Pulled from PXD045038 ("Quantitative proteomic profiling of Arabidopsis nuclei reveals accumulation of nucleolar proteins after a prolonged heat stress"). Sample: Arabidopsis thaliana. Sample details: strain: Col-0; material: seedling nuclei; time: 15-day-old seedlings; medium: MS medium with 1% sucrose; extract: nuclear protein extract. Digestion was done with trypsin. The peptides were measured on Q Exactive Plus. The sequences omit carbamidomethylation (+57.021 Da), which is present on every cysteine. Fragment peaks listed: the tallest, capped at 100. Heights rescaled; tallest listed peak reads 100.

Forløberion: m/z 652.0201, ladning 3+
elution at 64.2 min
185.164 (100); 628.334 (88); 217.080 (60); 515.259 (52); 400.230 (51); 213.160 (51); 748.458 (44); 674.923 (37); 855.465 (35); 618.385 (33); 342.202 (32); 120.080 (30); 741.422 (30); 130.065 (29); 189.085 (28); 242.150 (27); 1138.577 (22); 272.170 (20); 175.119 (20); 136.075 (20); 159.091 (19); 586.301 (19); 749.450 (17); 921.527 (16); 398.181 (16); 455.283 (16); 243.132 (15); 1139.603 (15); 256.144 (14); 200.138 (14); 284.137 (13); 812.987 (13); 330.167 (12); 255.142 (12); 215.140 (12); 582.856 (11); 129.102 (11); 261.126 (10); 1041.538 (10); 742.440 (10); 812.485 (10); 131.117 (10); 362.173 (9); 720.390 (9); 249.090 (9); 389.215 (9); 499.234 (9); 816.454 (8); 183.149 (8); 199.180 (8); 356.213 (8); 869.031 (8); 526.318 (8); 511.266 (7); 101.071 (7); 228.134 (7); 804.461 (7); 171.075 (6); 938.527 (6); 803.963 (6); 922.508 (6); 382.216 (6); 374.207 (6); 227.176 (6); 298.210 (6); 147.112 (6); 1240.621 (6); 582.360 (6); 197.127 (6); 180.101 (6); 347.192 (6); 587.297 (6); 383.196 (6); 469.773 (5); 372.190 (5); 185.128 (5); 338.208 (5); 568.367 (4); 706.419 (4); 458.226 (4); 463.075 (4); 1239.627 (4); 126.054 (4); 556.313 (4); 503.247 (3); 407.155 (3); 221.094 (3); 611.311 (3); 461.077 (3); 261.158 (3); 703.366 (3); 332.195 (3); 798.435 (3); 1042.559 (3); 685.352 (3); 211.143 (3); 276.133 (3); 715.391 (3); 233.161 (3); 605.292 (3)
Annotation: 175.119 y(1) +R | 272.170 y(2) +P | 400.230 y(3) +Q | 515.259 y(4) +D | 628.334 y(5) +I | 741.422 y(6) +I | 855.465 y(7) +N | 1041.538 y(8) +W | 1239.627 y(10) +TP | 213.160 b(2) +VI | 342.202 b(3) +E | 455.283 b(4) +I | 568.367 b(5) +L | 816.454 b(7) +M[+15.9949]T | 255.142 y(2)-NH3 | 382.216 y(3)-H2O | 383.196 y(3)-NH3 | 611.311 y(5)-NH3 | 798.435 b(7)-H2O | 185.164 a(2) | 362.173 LM[+15.9949]T internal | 374.207 ILM[+15.9949] internal | 398.181 PWN internal | 511.266 PWNI internal | 101.071 Q immonium | 159.091 W immonium
Candidate peptides:
  VIEILM[+15.9949]TPWNIIDQPR 0.99
Explained intensity: 43% | Backbone bonds with an ion: 14 of 15 | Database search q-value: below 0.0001 | Measured neutral mass: 1953.038 Da